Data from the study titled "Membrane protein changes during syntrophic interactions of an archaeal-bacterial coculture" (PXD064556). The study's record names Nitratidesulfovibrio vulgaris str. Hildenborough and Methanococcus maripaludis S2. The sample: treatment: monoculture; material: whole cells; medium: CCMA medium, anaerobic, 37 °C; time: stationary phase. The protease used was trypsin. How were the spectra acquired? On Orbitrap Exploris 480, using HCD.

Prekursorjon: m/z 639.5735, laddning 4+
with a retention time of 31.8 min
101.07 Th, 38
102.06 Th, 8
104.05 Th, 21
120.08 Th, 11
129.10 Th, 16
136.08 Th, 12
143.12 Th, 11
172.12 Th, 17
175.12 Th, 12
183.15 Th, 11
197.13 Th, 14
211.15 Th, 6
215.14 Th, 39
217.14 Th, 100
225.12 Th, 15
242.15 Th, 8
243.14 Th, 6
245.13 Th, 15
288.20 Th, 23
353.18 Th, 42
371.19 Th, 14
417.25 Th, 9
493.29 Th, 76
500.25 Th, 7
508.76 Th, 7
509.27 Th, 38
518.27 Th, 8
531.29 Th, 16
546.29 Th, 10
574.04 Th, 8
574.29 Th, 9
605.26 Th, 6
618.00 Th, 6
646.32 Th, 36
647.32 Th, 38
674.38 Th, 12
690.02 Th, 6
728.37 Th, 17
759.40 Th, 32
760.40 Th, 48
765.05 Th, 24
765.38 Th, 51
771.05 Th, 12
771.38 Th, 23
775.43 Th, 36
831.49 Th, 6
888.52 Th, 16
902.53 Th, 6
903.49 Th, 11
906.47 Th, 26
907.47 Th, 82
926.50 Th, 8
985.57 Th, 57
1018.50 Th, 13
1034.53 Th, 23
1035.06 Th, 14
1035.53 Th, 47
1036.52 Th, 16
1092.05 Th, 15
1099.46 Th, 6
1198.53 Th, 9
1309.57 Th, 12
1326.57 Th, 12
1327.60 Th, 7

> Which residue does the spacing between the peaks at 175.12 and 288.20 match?
A residue mass of 113.08, that of leucine or isoleucine (L/I), matches the observed gap of 113.08.

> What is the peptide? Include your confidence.
  MIQDSEFFRMEGVPITKEEIR [almost certain]

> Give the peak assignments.
immonium Q = 101.07, immonium E = 102.06, immonium M = 104.05, immonium F = 120.08, y1 = 175.12, a2 = 217.14, b2 = 245.13, y2 = 288.20, y3 = 417.25, y8 2+ = 493.29, y4 = 546.29, y15 3+ = 618.00, y5 = 674.38, y17 3+ = 690.02, y18 3+ = 728.37, y19 3+ = 771.05, y19 3+ iso1 = 771.38, y6 = 775.43, y7 = 888.52, y15 2+ = 926.50, y8 = 985.57, y17 2+ = 1034.53, y18 2+ = 1092.05
Further peaks fit a co-eluting peptide: EIQFLDNELR (2+, m/z 638.83): b2 = 243.14, b3 = 371.19, b4 = 518.27, y4 = 531.29, y5 = 646.32, y7 = 906.47